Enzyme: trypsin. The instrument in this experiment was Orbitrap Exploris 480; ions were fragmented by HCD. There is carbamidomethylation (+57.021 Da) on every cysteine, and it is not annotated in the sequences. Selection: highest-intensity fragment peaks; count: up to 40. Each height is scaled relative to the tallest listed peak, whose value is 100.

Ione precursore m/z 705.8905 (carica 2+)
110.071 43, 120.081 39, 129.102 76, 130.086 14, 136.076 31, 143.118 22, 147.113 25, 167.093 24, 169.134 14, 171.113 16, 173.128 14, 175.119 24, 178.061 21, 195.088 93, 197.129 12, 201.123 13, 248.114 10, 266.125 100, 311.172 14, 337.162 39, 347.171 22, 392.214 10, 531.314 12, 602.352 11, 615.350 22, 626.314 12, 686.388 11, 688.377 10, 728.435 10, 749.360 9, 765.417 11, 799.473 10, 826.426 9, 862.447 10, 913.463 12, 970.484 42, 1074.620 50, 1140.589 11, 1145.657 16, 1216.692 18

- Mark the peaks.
  Imm-H at 110.071, y1-H2O at 129.102, y1-NH3 at 130.086, Imm-Y at 136.076, y1 at 147.113, a2 at 167.093, internal PV-CO at 169.134, b2 at 195.088, internal PV at 197.129, b3-H2O at 248.114, b3 at 266.125, b4 at 337.162, y5 at 531.314, y6 at 602.352, internal PVLYAA at 615.350, y7 at 765.417, y10 at 1074.620, y11 at 1145.657, y12 at 1216.692

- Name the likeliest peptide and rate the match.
  GHAAPVLYAALAEK - almost certain